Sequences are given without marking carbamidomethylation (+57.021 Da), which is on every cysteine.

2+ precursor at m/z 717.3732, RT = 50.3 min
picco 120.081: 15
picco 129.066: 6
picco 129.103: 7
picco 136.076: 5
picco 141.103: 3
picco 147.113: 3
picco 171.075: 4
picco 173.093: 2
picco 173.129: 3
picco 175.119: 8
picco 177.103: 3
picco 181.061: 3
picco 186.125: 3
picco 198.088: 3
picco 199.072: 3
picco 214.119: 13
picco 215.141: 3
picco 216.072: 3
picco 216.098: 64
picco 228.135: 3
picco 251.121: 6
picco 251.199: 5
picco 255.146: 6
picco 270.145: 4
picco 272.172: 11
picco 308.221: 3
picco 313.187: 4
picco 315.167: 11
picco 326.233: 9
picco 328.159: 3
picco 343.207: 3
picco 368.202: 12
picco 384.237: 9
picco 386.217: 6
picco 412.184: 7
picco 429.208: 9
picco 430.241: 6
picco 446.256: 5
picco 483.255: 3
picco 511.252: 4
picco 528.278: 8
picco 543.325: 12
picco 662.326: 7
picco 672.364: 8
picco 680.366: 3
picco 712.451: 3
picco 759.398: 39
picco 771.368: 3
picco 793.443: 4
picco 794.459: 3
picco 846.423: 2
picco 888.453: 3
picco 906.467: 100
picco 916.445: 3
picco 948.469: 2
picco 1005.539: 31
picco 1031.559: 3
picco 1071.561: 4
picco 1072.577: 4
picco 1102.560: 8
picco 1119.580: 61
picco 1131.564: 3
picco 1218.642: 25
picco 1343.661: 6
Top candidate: TNVNVFSELSAPR
Reliability: secure, 99%
Alternative assignments: none in contention
Modified residues: none | Error: +0.6 ppm | Share of listed intensity explained: 75% | Bonds covered: 11 of 12 | Protein: Retinoic acid-induced protein 3 (GPRC5A, Q8NFJ5) | Neutral mass: 1432.732 Da
Matched peaks:
175.119 y1 +R
272.172 y2 +P
343.207 y3 +A
430.241 y4 +S
543.325 y5 +L
672.364 y6 +E
759.398 y7 +S
906.467 y8 +F
1005.539 y9 +V
1119.580 y10 +N
1218.642 y11 +V
216.098 b2 +TN
315.167 b3 +V
429.208 b4 +N
528.278 b5 +V
255.146 y2-17
888.453 y8-18
1102.560 y10-17
198.088 b2-18
199.072 b2-17
412.184 b4-17
511.252 b5-17
186.125 int NV-28
214.119 int NV
313.187 int VNV
328.159 int NVN
120.081 Imm-F

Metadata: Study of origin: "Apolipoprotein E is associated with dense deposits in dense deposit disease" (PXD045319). The sample was prepared from Homo sapiens. Sample conditions: material: laser-microdissected glomeruli (FFPE kidney biopsy). Protease: trypsin.